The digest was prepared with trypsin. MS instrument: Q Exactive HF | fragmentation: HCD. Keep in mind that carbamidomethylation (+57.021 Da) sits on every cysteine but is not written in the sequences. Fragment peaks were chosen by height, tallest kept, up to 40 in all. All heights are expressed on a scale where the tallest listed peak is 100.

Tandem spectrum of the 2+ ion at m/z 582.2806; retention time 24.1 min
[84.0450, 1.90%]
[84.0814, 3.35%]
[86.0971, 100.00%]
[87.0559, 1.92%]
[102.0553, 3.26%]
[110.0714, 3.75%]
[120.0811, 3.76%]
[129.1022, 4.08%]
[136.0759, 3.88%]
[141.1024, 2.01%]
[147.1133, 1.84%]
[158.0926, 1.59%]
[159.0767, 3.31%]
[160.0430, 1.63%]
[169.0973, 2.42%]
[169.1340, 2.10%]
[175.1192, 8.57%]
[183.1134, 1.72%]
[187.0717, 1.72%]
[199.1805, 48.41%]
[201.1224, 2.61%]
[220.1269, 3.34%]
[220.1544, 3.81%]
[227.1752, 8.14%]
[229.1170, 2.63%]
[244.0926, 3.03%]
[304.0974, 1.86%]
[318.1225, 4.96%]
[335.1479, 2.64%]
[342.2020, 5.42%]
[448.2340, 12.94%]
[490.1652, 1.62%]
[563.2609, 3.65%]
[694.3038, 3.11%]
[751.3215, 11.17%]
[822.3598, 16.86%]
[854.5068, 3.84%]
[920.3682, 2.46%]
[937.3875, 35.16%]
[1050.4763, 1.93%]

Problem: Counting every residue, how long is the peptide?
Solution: 10 residues in total.

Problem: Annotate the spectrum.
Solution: 175.1192 (y1) | 335.1479 (y2) | 448.2340 (y3) | 563.2609 (y4) | 694.3038 (y5) | 751.3215 (y6) | 822.3598 (y7) | 937.3875 (y8) | 1050.4763 (y9) | 227.1752 (b2) | 342.2020 (b3) | 158.0926 (y1-NH3) | 318.1225 (y2-NH3) | 920.3682 (y8-NH3) | 199.1805 (a2) | 159.0767 (internal-DA-CO) | 187.0717 (internal-DA) | 201.1224 (internal-ID-CO) | 229.1170 (internal-ID) | 244.0926 (internal-DAG) | 304.0974 (internal-GMD) | 86.0971 (Imm-L/I)

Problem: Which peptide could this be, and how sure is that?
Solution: LIDAGMDICR (firm)